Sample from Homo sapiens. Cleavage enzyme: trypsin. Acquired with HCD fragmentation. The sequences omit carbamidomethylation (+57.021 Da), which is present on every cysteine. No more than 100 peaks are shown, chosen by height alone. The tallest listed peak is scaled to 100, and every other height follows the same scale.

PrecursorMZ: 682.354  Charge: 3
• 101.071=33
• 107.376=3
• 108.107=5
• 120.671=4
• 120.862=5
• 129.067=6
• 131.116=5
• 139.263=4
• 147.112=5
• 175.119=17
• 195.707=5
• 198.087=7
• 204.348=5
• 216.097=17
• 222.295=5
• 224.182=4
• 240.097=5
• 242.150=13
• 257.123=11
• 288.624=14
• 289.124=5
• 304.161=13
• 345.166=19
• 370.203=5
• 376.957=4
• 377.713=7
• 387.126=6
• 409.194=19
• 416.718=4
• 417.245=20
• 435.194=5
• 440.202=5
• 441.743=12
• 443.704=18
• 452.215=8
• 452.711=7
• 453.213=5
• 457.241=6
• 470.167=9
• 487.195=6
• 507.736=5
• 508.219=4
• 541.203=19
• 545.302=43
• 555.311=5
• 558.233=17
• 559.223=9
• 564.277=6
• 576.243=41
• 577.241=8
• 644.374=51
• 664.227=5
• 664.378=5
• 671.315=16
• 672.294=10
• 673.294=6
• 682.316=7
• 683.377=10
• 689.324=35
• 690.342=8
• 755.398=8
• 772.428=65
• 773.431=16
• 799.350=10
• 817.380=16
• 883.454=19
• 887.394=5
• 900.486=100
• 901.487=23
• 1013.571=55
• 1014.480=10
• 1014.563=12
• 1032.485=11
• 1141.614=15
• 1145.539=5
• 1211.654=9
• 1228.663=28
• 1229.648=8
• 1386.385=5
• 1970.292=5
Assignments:
  175.119 y1 +R
  304.161 y2 +E
  417.245 y3 +L
  545.302 y4 +Q
  644.374 y5 +V
  772.428 y6 +Q
  900.486 y7 +Q
  1013.571 y8 +L
  1141.614 y9 +Q
  1228.663 y10 +S
  257.123 b2 +QQ
  576.243 b5 +M[Oxidation]TA
  689.324 b6 +L
  817.380 b7 +Q
  1032.485 b9 +SQ
  755.398 y6-NH3
  377.713 y6-H2O 2+
  883.454 y7-NH3
  441.743 y7-H2O 2+
  240.097 b2-NH3
  387.126 b3-NH3
  487.195 b4-H2O
  558.233 b5-H2O
  559.223 b5-NH3
  671.315 b6-H2O
  672.294 b6-NH3
  887.394 b8-NH3
  101.071 a1
  198.087 internal QS-H2O
  216.097 internal QS
  242.150 internal LQ
  457.241 internal LQSQ
  577.241 b5 isotope
  673.294 b6-NH3 isotope
  773.431 y6 isotope
  901.487 y7 isotope
Peptide: QQM[Oxidation]TALQSQLQQVQLER, 99%
Theoretical neutral mass: 2044.0371 Da
Bonds covered: 13 of 16
Source protein: Golgin subfamily A member 3 (GOLGA3, Q08378)
Protein's organism: Homo sapiens
Observed mass: 2044.040 Da
Stretches of unproven order: M3-A5